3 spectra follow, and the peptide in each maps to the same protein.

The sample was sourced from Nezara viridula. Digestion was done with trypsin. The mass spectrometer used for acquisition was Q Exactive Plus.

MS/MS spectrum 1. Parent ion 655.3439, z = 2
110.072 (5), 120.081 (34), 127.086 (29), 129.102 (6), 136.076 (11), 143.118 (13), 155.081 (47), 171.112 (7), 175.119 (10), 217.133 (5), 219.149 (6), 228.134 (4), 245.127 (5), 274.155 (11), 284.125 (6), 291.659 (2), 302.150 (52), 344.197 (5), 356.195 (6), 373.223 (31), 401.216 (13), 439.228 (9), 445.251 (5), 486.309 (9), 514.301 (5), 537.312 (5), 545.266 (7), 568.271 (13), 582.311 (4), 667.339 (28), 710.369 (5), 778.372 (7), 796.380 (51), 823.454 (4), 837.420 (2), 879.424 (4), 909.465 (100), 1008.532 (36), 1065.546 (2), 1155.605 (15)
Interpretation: GPFVLEVETYR, 99%
Matched peaks:
120.08 imm. F
127.09 a2
136.08 imm. Y
155.08 b2
175.12 y1
217.13 int. PF-CO
245.13 int. PF
274.16 a3
302.15 b3
344.20 int. PFV
373.22 a4
401.22 b4
439.23 y3
486.31 a5
514.30 b5
568.27 y4
667.34 y5
778.37 y6-H2O
796.38 y6
909.47 y7
1008.53 y8
1155.61 y9
Probable second peptide in the scan: VADFGDRVEDSTFLNQLQHGVNR [z=4] - b2 171.11, y4 445.25, y5 582.31, y6 710.37, y7 823.45, y9 1065.55

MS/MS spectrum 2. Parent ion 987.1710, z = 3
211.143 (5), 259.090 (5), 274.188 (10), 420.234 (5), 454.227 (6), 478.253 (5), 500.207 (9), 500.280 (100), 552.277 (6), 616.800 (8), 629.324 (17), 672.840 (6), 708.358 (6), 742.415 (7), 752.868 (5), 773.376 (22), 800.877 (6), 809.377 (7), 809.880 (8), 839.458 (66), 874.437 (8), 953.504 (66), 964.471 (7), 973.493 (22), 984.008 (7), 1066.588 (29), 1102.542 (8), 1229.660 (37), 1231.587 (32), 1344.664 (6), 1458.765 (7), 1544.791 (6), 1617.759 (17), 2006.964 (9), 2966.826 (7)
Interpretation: ARTESEVSIEELASDIYINPLEPEVR, 99%
Matched peaks:
211.14 int. PL
259.09 int. EE
274.19 y2
420.23 y7++
454.23 int. NPLE
478.25 b9-H2O++
500.28 y4
629.32 y5
672.84 b12++
708.36 b13++
742.42 y6
773.38 b7
800.88 b15-NH3++
809.38 b15++
809.88 b15++ isotope
839.46 y7
953.50 y8
973.49 b9
1066.59 y9
1102.54 b10
1229.66 y10
1231.59 b11
1344.66 b12
1544.79 y13
1617.76 b15
2006.96 b18

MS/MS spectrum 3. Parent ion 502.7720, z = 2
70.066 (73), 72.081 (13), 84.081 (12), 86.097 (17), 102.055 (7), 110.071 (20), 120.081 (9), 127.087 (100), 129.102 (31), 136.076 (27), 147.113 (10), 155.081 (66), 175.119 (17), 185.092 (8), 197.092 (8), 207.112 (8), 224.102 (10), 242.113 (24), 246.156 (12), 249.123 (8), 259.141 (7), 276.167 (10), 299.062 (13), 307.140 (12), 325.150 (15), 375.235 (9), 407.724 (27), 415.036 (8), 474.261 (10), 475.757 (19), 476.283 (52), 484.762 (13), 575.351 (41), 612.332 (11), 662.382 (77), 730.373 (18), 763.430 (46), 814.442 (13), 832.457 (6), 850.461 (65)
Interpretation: GPSTSVTVTR, 99%
Matched peaks:
70.07 imm. P
72.08 imm. V
127.09 a2
155.08 b2
175.12 y1
185.09 int. PS
224.10 b3-H2O
242.11 b3
259.14 y2-NH3
276.17 y2
325.15 b4-H2O
375.24 y3
474.26 y9++
476.28 y4
575.35 y5
662.38 y6
763.43 y7
832.46 y8-H2O
850.46 y8

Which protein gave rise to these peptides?
Pyruvate dehydrogenase E1 component subunit alpha (NEZAVI_LOCUS13972, A0A9P0MVI2).

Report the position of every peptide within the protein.
GPSTSVTVTR (55-64), GPFVLEVETYR (284-294), ARTESEVSIEELASDIYINPLEPEVR (359-384).

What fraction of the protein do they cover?
47 of 404 residues, which is 12%.